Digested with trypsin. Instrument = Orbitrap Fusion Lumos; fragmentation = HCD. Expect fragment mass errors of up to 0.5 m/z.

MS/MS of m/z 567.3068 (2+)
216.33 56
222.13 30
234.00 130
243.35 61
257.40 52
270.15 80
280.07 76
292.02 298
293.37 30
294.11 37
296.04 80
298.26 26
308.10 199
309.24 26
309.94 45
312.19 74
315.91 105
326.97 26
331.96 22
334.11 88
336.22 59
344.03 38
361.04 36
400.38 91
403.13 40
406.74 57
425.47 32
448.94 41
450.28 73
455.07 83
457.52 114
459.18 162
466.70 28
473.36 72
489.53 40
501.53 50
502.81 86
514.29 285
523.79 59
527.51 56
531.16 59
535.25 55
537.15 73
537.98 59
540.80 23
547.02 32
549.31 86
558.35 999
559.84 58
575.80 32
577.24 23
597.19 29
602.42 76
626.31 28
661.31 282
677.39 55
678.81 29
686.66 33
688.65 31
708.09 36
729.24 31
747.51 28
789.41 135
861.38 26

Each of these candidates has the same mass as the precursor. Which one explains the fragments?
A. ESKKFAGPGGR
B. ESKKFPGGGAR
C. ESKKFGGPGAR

C

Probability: 99%
Ion assignments:
400.38  y_4
457.52  y_5 +G
514.29  y_6 +G
661.31  y_7 +F
789.41  y_8 +K
459.18  y_9++ +K
502.81  y_10++ +S
473.36  b_4
677.39  b_6 +FG
602.42  b_5-H2O
558.35  p-H2O++